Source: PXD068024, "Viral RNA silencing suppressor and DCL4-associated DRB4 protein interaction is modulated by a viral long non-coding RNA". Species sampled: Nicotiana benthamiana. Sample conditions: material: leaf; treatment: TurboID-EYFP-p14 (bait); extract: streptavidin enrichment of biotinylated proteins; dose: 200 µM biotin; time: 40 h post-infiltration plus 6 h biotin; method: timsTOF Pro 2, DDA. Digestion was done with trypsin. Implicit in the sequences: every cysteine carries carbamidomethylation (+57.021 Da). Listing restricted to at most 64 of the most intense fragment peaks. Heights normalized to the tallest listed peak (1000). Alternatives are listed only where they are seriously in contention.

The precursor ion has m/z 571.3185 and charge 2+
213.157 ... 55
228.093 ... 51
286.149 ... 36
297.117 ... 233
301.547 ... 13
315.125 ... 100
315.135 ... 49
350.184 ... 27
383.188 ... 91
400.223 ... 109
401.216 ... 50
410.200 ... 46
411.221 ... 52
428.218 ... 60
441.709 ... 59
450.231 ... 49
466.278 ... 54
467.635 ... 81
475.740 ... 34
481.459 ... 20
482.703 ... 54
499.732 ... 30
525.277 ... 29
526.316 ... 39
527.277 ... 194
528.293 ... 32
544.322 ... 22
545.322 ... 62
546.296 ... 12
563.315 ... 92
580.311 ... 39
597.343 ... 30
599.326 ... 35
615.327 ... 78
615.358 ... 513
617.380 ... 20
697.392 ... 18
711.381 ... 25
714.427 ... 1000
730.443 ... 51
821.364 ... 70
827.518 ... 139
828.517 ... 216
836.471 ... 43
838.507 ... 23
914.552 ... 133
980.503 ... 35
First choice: EANLVNTPRK [0.90]
Modifications: none | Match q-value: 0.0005 | Residues whose order the peaks leave open: E1-N3, N6-K10
Labelled peaks:
b3-H2O+	297.117
b3+	315.125
a4+	400.223
b4-H2O+	410.200
b4+	428.218
b5+	527.277
y5-H2O+	597.343
y5+	615.358
y6-NH3+	697.392
y6+	714.427
y7+	827.518